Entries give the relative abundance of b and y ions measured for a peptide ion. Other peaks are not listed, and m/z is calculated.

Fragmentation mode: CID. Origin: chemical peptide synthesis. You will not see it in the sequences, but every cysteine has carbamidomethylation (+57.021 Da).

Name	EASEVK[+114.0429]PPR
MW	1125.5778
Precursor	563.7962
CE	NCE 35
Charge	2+
m/z	int	Annotation
175.1190	40	y1
272.1717	20	y2
288.1190	10	b3
355.7190	30	y5^2
369.2245	999	y3
417.1616	50	b4
420.2403	10	y6^2
463.7563	170	y7^2
476.7404	10	b8^2
499.2749	80	y8^2
516.2300	100	b5
611.3624	420	y4
710.4308	150	y5
758.3679	370	b6
839.4734	30	y6
926.5054	20	y7
952.4734	20	b8

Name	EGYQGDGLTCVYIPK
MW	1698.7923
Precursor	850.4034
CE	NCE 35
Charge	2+
m/z	int	Annotation
244.1656	200	y2
350.1347	40	b3
357.2496	220	y3
478.1932	60	b4
520.3130	270	y4
535.2147	20	b5
583.2997	10	y10^2
619.3813	150	y5
650.2416	120	b6
675.8397	200	y12^2
707.2631	20	b7
757.3714	160	y13^2
779.4120	320	y6
785.8821	30	y14^2
820.3472	200	b8
880.4597	609	y7
921.3948	80	b9
993.5438	130	y8
1050.5652	440	y9
1081.4255	40	b10
1165.5922	180	y10
1180.4939	150	b11
1222.6136	619	y11
1343.5573	290	b12
1350.6722	80	y12
1456.6414	999	b13

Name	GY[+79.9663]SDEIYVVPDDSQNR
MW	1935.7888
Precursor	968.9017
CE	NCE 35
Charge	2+
m/z	int	Annotation
503.1174	10	b4
504.2525	20	y4
619.2794	30	y5
632.1600	20	b5
745.2440	60	b6
775.3601	20	y13^2
818.8761	10	y14^2
831.3591	999	y7
908.3074	90	b7
930.4276	360	y8
940.3909	60	y15^2
1007.3758	250	b8
1029.4960	80	y9
1106.4442	629	b9
1192.5593	140	y10
1203.4969	20	b10
1305.6433	30	y11
1433.5508	10	b12
1434.6859	30	y12
1762.6843	20	b15

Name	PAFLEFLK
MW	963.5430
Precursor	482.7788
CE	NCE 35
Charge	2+
m/z	int	Annotation
147.1128	20	y1
169.0972	220	b2
260.1969	20	y2
316.1656	110	b3
398.7338	10	y6^2
407.2653	110	y3
429.2496	50	b4
536.3079	130	y4
558.2922	70	b5
649.3920	230	y5
705.3607	60	b6
796.4603	999	y6
818.4447	60	b7
867.4974	300	y7